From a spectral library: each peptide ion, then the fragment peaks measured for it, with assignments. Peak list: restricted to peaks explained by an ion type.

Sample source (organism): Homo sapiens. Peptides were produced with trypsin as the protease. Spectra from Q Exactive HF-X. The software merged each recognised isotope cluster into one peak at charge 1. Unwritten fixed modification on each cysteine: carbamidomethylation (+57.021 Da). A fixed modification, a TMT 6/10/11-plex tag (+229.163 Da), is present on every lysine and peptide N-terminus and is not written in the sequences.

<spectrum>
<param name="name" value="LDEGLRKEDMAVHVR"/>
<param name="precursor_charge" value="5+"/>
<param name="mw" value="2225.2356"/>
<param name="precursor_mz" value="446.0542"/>
<Mz>104.053 110.071 175.119 206.127 209.140 230.171 237.135 274.188 343.255 394.221 411.247 458.282 510.316 581.352 587.326 644.347 1399.833 1514.861 1617.906 1645.903 1688.945 1716.939 1884.001</Mz>
<RelativeIntensity>0.03 0.27 0.20 0.12 0.05 0.15 0.06 0.20 0.04 0.04 0.28 0.18 0.09 0.03 0.03 0.04 0.03 1.00 0.03 0.16 0.28 0.14 0.03</RelativeIntensity>
<label>"Imm-M" "Imm-H" "y1+" "y3++" "int VH-CO" "intact tag" "int VH" "y2+" "b1+" "y3-NH3+" "y3+" "b2+" "y4+" "y5+" "b3+" "b4+" "b8+" "b9+" "a10+" "b10+" "a11+" "b11+" "y14+"</label>
</spectrum>
Reliability: 99%

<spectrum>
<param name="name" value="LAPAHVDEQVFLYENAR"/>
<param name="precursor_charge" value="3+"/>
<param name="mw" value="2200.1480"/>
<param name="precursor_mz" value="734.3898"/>
<Mz>101.071 102.055 110.072 120.081 136.076 175.120 230.171 343.256 360.200 414.293 511.345 554.388 582.383 652.307 691.448 719.443 765.392 818.511 912.461 933.539 1011.529 1034.586 1062.582 1139.588 1190.641 1268.629 1383.658</Mz>
<RelativeIntensity>0.04 0.07 1.00 0.10 0.18 0.17 0.32 0.10 0.07 0.22 0.06 0.14 0.75 0.10 0.22 0.50 0.09 0.08 0.22 0.35 0.10 0.05 0.17 0.06 0.15 0.06 0.12</RelativeIntensity>
<label>"Imm-Q" "Imm-E" "Imm-H" "Imm-F" "Imm-Y" "y1+" "intact tag" "b1+" "y3+" "b2+" "b3+" "a4+" "b4+" "y5+" "a5+" "b5+" "y6+" "b6+" "y7+" "b7+" "y8+" "a8+" "b8+" "y9+" "b9+" "y10+" "y11+"</label>
</spectrum>
Reliability: 99%

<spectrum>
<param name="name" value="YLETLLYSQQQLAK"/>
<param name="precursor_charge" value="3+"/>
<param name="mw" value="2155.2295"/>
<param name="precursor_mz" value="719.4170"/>
<Mz>101.071 136.076 216.098 230.171 257.125 376.277 393.235 447.314 506.318 560.398 635.361 671.430 688.458 736.410 799.486 816.516 821.499 831.483 849.495 962.579 1125.644</Mz>
<RelativeIntensity>0.19 0.81 0.17 0.99 0.14 0.96 0.17 1.00 0.14 0.54 0.28 0.12 0.21 0.69 0.08 0.09 0.12 0.20 0.82 0.63 0.12</RelativeIntensity>
<label>"Imm-Q" "Imm-Y" "int SQ" "intact tag" "int QQ" "y1+" "b1+" "y2+" "b2+" "y3+" "b3+" "y4-NH3+" "y4+" "b4+" "y5-NH3+" "y5+" "a5+" "b5-H2O+" "b5+" "b6+" "b7+"</label>
</spectrum>
Reliability: 99%

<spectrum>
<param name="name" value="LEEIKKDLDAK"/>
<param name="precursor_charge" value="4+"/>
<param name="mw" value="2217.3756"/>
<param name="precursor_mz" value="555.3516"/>
<Mz>230.171 315.260 343.255 376.277 447.314 472.298 562.342 601.341 790.453 1543.970 1772.082</Mz>
<RelativeIntensity>1.00 0.08 0.11 0.19 0.58 0.10 0.09 0.11 0.08 0.61 0.60</RelativeIntensity>
<label>"intact tag" "a1+" "b1+" "y1+" "y2+" "b2+" "y3+" "b3+" "y5+" "b7+" "b9+"</label>
</spectrum>
Reliability: 99%

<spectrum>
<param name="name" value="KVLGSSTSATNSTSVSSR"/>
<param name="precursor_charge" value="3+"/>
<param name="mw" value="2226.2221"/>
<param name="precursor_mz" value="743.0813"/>
<Mz>158.093 230.171 343.753 400.294 428.806 535.285 636.392 695.921 723.364 837.413 938.458 1030.672 1200.737 1218.750 1289.792</Mz>
<RelativeIntensity>0.33 1.00 0.65 0.72 0.56 0.28 0.64 0.34 0.41 0.30 0.62 0.74 0.73 0.87 0.53</RelativeIntensity>
<label>"y1-NH3+" "intact tag" "b2++" "b3++" "b4++" "y5+" "b9-H2O++" "b10++" "y7+" "y8+" "y9+" "b6+" "b8-H2O+" "b8+" "b9+"</label>
</spectrum>
Reliability: 99%

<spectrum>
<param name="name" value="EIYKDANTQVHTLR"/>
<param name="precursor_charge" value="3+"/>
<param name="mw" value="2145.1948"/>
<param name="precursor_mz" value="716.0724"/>
<Mz>110.071 175.119 230.171 331.219 359.214 472.298 526.311 950.522 1039.567 1107.647 1154.594 1292.728 1393.778 1493.840 1521.835 1620.904 1674.911</Mz>
<RelativeIntensity>0.27 0.36 1.00 0.08 0.28 0.12 0.07 0.14 0.26 0.49 0.09 0.12 0.12 0.11 0.33 0.18 0.08</RelativeIntensity>
<label>"Imm-H" "y1+" "intact tag" "a1+" "b1+" "b2+" "y4+" "y8-H2O+" "y9+" "b5+" "y10+" "b7+" "b8+" "y11-H2O+" "b9+" "b10+" "y12+"</label>
</spectrum>
Reliability: 99%